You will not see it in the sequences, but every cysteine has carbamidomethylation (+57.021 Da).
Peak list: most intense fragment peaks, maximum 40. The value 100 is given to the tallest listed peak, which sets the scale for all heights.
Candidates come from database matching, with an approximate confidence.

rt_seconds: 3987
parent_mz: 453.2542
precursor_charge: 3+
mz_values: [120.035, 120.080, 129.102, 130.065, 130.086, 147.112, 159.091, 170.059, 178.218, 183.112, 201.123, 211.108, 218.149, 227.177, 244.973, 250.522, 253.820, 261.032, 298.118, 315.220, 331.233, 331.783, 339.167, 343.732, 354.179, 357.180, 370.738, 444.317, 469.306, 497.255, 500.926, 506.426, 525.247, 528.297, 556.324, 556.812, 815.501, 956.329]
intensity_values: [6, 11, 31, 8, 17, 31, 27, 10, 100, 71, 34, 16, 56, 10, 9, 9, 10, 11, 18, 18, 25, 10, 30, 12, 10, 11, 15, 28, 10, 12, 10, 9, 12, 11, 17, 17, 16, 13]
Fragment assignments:
147.112 → y1 +K
218.149 → y2 +A
331.233 → y3 +I
444.317 → y4 +L
343.732 → y5^2+ +K[GG]
815.501 → y6 +E
357.180 → b3 +EVQ
129.102 → y1-18
130.086 → y1-17
556.324 → y8-18^2+
556.812 → y8-17^2+
211.108 → b2-18
339.167 → b3-18
525.247 → b4-18
201.123 → a2
227.177 → int(LI)
159.091 → W immonium
Possible peptides:
1. EVQWEK[GG]LIAK	firm
Monoisotopic mass: 1356.7401 Da
Backbone bonds with an ion: 7 of 9
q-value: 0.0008
Taxon: Homo sapiens

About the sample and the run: This one is from Homo sapiens. The sample: strain: HEK293T; material: cells; extract: K-ε-GG ubiquitin remnant peptide enrichment. Peptides were generated by digestion with trypsin. Mass spectrometer: Orbitrap Fusion Lumos. Fragmentation method: HCD.